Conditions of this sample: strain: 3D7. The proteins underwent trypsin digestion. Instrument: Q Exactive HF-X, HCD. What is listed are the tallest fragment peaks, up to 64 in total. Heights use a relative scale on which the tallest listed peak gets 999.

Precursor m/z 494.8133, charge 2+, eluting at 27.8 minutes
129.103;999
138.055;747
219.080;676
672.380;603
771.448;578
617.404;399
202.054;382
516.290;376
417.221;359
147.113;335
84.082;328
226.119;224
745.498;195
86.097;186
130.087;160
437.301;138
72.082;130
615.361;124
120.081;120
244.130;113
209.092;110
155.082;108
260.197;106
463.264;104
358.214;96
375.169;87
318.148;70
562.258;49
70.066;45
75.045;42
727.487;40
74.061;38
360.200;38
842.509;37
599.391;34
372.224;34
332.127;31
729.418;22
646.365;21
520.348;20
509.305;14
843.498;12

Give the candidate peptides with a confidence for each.
DKKPLFLK - 99%

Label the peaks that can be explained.
- P immonium, 70.066
- K-NH3 immonium, 84.082
- L/I immonium, 86.097
- F immonium, 120.081
- y1-H2O, 129.103
- y1-NH3, 130.087
- y1, 147.113
- b2-H2O, 226.119
- b2, 244.130
- y2, 260.197
- internal-PLF, 358.214
- b3, 372.224
- y7²⁺, 437.301
- y4, 520.348
- y5, 617.404
- y6, 745.498
- b7, 842.509
Looks chimeric with: AM(ox)VGVVGAGGR (2+), giving b2 219.080, b3 318.148, y4 360.200, b4 375.169, y5 417.221, y6 516.290, y7 615.361, y8 672.380, y9 771.448